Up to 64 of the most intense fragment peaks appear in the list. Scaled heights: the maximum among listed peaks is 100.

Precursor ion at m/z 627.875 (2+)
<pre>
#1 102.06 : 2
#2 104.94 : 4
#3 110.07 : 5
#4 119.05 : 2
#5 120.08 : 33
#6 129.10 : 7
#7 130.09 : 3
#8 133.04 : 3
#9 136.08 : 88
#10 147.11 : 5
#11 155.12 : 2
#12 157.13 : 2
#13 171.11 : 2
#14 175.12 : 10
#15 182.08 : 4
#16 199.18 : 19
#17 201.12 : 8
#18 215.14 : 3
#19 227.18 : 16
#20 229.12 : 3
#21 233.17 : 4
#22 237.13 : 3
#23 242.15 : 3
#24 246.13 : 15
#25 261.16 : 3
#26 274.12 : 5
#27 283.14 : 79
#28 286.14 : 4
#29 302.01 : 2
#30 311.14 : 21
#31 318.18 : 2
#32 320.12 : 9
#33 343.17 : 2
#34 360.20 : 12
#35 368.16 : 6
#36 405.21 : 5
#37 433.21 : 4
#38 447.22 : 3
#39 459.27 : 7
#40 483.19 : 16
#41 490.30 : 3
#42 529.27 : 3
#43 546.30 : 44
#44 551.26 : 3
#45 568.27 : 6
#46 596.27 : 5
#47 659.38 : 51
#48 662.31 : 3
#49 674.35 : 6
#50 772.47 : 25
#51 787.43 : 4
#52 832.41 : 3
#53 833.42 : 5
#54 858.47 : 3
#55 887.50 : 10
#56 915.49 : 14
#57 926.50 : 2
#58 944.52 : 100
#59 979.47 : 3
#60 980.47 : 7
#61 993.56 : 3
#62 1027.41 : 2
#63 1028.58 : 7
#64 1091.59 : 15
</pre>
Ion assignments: 147.11: y1+, 318.18: y3+, 447.22: y4+, 674.35: y6+, 787.43: y7+, 858.47: y8+, 915.49: y9+, 1028.58: y10+, 227.18: b2+, 129.10: y1-H2O+, 130.09: y1-NH3+, 199.18: a2+, 102.06: imm(E)
Suggested sequence: LLIGAINIENGK, probability 90%
Calculated monoisotopic mass: 1253.7343 Da | Share of listed intensity explained: 12% | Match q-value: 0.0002 | Order taken from the database: N7-I8, N10-G11

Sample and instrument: The origin of the sample is Homo sapiens. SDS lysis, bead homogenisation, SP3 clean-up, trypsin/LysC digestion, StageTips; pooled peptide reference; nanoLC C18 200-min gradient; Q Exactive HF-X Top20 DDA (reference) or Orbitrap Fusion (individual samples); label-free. Recorded for this sample: run type: pooled QC; method: Q Exactive HF-X, label-free data-dependent acquisition, unfractionated. Proteins were cut into peptides with trypsin. Fragmentation used: HCD.